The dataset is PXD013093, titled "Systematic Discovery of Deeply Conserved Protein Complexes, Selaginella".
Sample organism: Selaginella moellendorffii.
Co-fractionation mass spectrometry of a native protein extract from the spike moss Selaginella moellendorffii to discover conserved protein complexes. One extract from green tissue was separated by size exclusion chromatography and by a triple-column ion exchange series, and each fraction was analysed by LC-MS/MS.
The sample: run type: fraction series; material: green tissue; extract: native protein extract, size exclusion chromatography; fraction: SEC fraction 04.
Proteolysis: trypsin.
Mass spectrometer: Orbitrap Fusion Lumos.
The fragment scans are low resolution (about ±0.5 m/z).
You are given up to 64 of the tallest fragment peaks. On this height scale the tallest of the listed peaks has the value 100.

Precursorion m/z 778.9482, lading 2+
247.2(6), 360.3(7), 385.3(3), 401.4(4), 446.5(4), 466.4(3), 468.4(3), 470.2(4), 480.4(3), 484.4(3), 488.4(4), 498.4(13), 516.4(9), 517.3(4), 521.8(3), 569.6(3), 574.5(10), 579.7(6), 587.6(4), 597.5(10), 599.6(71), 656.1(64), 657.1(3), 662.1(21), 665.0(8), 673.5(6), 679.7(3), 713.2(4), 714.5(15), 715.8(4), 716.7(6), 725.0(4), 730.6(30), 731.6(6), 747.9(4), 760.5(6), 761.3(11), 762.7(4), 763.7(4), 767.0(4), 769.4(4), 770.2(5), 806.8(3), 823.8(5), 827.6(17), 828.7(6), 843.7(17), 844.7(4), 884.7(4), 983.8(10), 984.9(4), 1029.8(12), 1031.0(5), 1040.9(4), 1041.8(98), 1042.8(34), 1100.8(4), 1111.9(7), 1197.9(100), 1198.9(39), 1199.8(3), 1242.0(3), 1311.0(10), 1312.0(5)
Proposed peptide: FVLPAWLGVGAGLEK - very high, 99%
Formula: C76H117N17O18; Calculated monoisotopic mass: 1555.8762 Da; Precursor mass error: +3.6 ppm; Intensity explained: 60%; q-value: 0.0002
Peak assignments: 247.2 -> b2, 360.3 -> b3, 446.5 -> y4, 574.5 -> y6, 599.6 -> y12^2, 656.1 -> y13^2, 673.5 -> y7, 714.5 -> b6, 730.6 -> y8, 731.6 -> y8 isotope, 770.2 -> prec-H2O^2, 827.6 -> b7, 828.7 -> b7 isotope, 843.7 -> y9, 844.7 -> y9 isotope, 884.7 -> b8, 983.8 -> b9, 984.9 -> b9 isotope, 1029.8 -> y10, 1031.0 -> y10 isotope, 1040.9 -> b10, 1100.8 -> y11, 1111.9 -> b11, 1197.9 -> y12, 1198.9 -> y12 isotope, 1311.0 -> y13, 1312.0 -> y13 isotope